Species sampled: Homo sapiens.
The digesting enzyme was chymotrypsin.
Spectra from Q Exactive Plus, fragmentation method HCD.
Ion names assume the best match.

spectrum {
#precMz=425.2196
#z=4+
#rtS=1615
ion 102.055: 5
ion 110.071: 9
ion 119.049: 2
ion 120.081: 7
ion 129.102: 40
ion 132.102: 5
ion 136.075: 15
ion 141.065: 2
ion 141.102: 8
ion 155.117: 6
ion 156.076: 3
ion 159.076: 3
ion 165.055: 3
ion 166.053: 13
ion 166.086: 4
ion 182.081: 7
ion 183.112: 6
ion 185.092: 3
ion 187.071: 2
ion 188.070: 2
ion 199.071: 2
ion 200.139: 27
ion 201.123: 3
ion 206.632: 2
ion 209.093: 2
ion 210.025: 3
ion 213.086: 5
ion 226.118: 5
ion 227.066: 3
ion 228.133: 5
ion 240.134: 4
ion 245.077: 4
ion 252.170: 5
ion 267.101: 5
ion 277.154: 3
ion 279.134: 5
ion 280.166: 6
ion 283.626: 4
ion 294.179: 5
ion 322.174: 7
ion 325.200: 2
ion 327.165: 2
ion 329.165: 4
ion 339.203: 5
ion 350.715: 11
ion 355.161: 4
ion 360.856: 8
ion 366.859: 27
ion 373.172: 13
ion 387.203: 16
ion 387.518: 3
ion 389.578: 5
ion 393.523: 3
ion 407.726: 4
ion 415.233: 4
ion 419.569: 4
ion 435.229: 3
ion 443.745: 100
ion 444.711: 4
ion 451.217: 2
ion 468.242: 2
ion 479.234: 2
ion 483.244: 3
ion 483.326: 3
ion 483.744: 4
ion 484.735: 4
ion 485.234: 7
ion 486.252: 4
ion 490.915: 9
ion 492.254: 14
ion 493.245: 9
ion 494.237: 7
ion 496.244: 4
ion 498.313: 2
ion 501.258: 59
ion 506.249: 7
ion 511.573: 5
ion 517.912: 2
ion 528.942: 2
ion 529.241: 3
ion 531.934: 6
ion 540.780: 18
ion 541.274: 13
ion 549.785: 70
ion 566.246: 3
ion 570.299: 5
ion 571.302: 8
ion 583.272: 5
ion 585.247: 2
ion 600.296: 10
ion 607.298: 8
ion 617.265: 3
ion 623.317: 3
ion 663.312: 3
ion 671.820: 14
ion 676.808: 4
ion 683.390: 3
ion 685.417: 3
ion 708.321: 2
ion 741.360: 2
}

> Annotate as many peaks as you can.
y1+ = 132.102, y6++ = 350.715, y7++ = 415.233, y8++ = 443.745, y9++ = 501.258, y10++ = 549.785, y10+++ = 366.859, y11++ = 607.298, y12++ = 671.820, y13+++ = 490.915, b2+ = 228.133, b5+ = 600.296, y4-NH3+ = 498.313, y6-NH3+ = 683.390, y8-NH3++ = 435.229, y9-H2O++ = 492.254, y10-H2O++ = 540.780, y10-NH3++ = 541.274, y12-NH3++ = 663.312, b3-NH3+ = 339.203, b4-NH3+ = 468.242, b5-NH3+ = 583.272, a2+ = 200.139, internal-GE-CO = 159.076, internal-DP-CO = 185.092, internal-GE = 187.071, internal-DP = 213.086, internal-ED-H2O = 227.066, internal-ED = 245.077, internal-KED-H2O = 355.161, internal-KED = 373.172, internal-IKED = 486.252, E immonium = 102.055

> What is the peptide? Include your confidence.
NIKEDPDGENARRAL
Probability correct: 99%

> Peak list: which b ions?
b2 and b5.

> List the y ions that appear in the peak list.
y1, y6, y7, y8, y9, y10, y11, y12 and y13.

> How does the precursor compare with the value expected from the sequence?
We calculate m/z 425.2196, so the error is 0.0 ppm.

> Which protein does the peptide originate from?
Myelin expression factor 2 (MYEF2, Q9P2K5), residues 172 to 186.